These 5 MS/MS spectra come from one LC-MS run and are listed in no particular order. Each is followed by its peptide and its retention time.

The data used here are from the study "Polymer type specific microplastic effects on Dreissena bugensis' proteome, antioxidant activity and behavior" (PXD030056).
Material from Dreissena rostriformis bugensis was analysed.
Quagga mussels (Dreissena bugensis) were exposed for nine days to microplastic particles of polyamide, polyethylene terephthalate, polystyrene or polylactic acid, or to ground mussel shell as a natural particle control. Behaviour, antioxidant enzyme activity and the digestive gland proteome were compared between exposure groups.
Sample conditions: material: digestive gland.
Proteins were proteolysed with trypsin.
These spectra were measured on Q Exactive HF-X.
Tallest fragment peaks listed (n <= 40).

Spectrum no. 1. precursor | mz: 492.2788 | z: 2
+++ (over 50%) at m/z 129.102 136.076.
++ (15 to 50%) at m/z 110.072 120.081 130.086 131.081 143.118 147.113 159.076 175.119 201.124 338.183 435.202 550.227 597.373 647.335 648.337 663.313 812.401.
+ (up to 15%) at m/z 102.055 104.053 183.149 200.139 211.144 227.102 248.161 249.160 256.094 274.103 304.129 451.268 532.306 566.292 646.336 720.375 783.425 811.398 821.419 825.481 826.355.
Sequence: ASDISHLIK (98%)
Peak labels: 147.113 (y1) | 597.373 (y5) | 825.481 (y7) | 159.076 (b2) | 274.103 (b3) | 129.102 (y1-H2O) | 130.086 (y1-NH3) | 256.094 (b3-H2O) | 131.081 (a2) | 110.072 (immonium H)
Elution time: 60.6 minutes

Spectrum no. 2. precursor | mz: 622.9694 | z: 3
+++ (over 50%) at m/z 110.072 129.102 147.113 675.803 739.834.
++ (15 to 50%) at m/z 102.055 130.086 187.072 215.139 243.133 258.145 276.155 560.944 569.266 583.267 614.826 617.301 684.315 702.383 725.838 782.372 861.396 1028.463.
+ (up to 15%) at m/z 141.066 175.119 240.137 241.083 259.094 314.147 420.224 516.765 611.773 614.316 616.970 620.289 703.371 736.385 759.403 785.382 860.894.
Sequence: ADELRAEQDHGQQIEK (99%)
Peak labels: 147.113 (y1) | 276.155 (y2) | 702.383 (y6) | 420.224 (y7++) | 187.072 (b2) | 785.382 (b7) | 1028.463 (b9) | 583.267 (b10++) | 611.773 (b11++) | 675.803 (b12++) | 739.834 (b13++) | 860.894 (b15++) | 129.102 (y1-H2O) | 130.086 (y1-NH3) | 258.145 (y2-H2O) | 616.970 (precursor-H2O+++) | 617.301 (precursor-NH3+++) | 215.139 (int(EL-CO)) | 243.133 (int(EL)) | 314.147 (int(GQQ)) | 102.055 (immonium E) | 110.072 (immonium H) | 861.396 (b15++ M+1)
Elution time: 36.3 minutes

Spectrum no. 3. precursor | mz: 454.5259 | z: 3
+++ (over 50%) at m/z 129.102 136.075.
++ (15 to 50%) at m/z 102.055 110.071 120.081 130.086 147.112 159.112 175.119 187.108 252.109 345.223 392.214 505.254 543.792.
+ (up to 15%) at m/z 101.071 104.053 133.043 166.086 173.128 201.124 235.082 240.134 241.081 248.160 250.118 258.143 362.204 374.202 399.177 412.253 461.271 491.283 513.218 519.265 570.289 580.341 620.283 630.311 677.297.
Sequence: NHFNDGGDC[Carbamidomethyl]GLR (99%)
Peak labels: 175.119 (y1) | 345.223 (y3) | 505.254 (y4) | 620.283 (y5) | 677.297 (y6) | 252.109 (b2) | 399.177 (b3) | 513.218 (b4) | 235.082 (b2-NH3) | 110.071 (immonium H) | 120.081 (immonium F) | 133.043 (immonium C(cam))
Elution time: 37.1 minutes

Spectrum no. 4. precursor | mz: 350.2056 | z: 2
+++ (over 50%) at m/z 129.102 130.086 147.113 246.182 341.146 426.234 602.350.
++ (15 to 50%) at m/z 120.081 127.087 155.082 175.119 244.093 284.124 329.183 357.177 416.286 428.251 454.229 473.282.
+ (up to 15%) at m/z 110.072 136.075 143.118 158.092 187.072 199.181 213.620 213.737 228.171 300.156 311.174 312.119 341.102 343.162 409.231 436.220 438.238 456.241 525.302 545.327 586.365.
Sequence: PGEGIVK (99%)
Peak labels: 147.113 (y1) | 246.182 (y2) | 416.286 (y4) | 545.327 (y5) | 602.350 (y6) | 155.082 (b2) | 284.124 (b3) | 341.146 (b4) | 454.229 (b5) | 129.102 (y1-H2O) | 130.086 (y1-NH3) | 228.171 (y2-H2O) | 436.220 (b5-H2O) | 127.087 (a2) | 426.234 (a5) | 187.072 (int(GE)) | 244.093 (int(GEG)) | 300.156 (int(EGI)) | 357.177 (int(GEGI))
Elution time: 48.0 minutes

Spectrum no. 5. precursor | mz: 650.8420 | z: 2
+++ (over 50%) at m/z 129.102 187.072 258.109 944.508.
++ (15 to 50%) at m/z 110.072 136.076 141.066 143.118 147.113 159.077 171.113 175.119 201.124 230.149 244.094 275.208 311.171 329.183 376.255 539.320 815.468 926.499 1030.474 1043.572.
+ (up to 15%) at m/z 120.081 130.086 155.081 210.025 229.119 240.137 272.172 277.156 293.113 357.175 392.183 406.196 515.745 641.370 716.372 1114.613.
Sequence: ADAVEYLYTKK (99%)
Peak labels: 147.113 (y1) | 275.208 (y2) | 376.255 (y3) | 539.320 (y4) | 815.468 (y6) | 944.508 (y7) | 1043.572 (y8) | 1114.613 (y9) | 187.072 (b2) | 258.109 (b3) | 357.175 (b4) | 129.102 (y1-H2O) | 130.086 (y1-NH3) | 926.499 (y7-H2O) | 159.077 (a2) | 329.183 (a4) | 143.118 (int(AV-CO)) | 171.113 (int(AV)) | 201.124 (int(VE-CO)) | 229.119 (int(VE)) | 230.149 (int(TK)) | 277.156 (int(YL)) | 293.113 (int(EY)) | 392.183 (int(VEY)) | 406.196 (int(EYL)) | 136.076 (immonium Y)
Elution time: 72.3 minutes